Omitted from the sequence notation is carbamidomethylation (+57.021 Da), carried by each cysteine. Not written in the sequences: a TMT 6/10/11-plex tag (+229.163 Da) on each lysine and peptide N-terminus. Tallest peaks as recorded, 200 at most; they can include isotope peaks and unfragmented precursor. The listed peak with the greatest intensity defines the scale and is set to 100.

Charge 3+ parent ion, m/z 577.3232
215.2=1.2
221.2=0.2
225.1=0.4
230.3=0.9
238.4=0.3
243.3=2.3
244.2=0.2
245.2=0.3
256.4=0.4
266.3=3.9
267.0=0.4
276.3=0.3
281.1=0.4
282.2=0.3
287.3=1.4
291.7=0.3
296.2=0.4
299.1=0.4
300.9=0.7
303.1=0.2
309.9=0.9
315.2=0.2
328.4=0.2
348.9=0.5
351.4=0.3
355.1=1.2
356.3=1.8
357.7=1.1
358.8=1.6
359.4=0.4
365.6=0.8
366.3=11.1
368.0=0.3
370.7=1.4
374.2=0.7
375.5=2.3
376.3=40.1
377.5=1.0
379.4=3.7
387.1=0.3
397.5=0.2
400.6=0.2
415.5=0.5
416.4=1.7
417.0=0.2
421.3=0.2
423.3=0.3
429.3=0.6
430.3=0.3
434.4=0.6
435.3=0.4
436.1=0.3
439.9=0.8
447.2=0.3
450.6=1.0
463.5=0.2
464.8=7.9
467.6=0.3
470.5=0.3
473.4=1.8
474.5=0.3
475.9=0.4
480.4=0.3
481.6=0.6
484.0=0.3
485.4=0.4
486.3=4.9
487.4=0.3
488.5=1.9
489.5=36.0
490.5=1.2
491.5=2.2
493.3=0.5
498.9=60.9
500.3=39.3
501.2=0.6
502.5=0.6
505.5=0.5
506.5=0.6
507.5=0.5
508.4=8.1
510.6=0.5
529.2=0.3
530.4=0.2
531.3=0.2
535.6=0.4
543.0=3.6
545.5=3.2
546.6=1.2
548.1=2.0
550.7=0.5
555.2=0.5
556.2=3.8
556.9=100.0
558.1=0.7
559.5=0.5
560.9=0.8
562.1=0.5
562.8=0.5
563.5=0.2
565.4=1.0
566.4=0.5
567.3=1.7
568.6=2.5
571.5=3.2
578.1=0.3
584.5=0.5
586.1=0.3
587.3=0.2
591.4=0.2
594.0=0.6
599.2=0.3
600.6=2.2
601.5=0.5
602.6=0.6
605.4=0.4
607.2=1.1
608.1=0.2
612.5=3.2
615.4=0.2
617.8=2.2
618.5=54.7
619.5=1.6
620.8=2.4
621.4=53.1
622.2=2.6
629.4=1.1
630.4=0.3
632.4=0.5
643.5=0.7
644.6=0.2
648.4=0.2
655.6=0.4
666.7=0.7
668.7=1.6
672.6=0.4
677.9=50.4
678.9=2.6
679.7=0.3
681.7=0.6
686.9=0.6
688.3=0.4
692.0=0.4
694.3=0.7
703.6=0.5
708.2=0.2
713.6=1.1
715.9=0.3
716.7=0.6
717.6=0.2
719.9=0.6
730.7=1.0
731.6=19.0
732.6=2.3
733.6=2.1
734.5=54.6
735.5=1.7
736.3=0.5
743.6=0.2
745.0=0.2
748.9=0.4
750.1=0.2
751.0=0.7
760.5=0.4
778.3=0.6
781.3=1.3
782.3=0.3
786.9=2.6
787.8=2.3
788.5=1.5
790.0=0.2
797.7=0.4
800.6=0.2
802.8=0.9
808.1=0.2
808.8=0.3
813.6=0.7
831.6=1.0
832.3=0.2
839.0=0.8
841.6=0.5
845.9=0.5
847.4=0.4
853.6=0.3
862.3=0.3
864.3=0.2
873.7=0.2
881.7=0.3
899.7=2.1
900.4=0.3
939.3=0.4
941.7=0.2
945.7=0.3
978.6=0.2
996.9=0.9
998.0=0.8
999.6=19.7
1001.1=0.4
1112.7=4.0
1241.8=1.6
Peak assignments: 366.3 = y4(2+) | 376.3 = y1 | 377.5 = y1+i | 464.8 = b6(2+) | 489.5 = y2 | 490.5 = y2+i | 491.5 = b7-H2O(2+) | 498.9 = y7(2+) | 500.3 = b7(2+) | 556.9 = b8(2+) | 571.5 = p-H2O(3+) | 600.6 = y3-H2O | 601.5 = y3-H2O+i | 612.5 = b9-H2O(2+) | 618.5 = y3 | 619.5 = y3+i | 621.4 = b9(2+) | 677.9 = b10(2+) | 731.6 = y4 | 732.6 = y4+i | 734.5 = b4 | 735.5 = b4+i | 899.7 = y6 | 999.6 = b7 | 1112.7 = b8
Peptide matches: {"DQTCPPAIELK": "99%"}
Calculated mass: 1728.9486 Da
Mass error: -0.5 ppm
Explained intensity: 80%
Bonds covered: 7 of 10
Protein's organism: Mus musculus
Observed mass: 1728.948 Da

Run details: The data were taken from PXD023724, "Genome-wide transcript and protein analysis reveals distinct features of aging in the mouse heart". The material is from Mus musculus. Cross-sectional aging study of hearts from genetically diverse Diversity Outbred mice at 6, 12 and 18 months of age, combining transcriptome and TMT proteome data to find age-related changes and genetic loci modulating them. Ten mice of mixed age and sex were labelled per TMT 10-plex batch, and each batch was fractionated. Whole hearts lysed in SDS buffer, reduced/alkylated, methanol/chloroform precipitated, Lys-C/trypsin digested, TMT 10-plex labelled, basic reversed-phase fractionated into 24 fractions, LC-MS/MS on Orbitrap Fusion. Recorded for this sample: strain: Diversity Outbred; material: heart; mixed in run: 10 mice of ages 6, 12 and 18 months, both sexes. Enzyme: trypsin. Spectra were acquired by CID fragmentation; the instrument was Orbitrap Fusion. The fragment scans are low resolution (about ±0.5 m/z).